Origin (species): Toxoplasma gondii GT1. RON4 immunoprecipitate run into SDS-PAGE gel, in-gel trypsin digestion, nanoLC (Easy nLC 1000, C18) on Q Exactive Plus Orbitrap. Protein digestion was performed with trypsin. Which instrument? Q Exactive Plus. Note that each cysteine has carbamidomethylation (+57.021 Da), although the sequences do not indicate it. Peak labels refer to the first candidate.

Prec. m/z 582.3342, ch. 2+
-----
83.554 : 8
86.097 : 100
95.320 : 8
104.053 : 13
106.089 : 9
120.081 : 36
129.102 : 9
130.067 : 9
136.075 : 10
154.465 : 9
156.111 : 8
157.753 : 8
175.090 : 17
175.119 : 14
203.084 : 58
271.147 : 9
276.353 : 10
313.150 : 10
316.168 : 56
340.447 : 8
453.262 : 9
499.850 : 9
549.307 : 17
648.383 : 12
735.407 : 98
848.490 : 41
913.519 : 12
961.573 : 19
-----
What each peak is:
mz,ion
86.097,imm(L/I)
104.053,imm(M)
120.081,imm(F)
175.090,a2
175.119,y1
203.084,b2
271.147,y2-H2O
316.168,b3
549.307,y4
648.383,y5
735.407,y6
848.490,y7
961.573,y8
First choice: MALLSVFLNR (high, 99%)
Modifications: none
Calculated monoisotopic mass: 1162.6533 Da
Precursor mass error: +0.5 ppm
Matched intensity: 78%
Bond coverage: 6 of 9
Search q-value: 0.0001
Protein: Aspartate carbamoyltransferase (TGGT1_291640, A0A125YIT2)
Position in protein: 403-412
Observed mass: 1162.654 Da
Order not shown by the fragments: M1-A2, F7-N9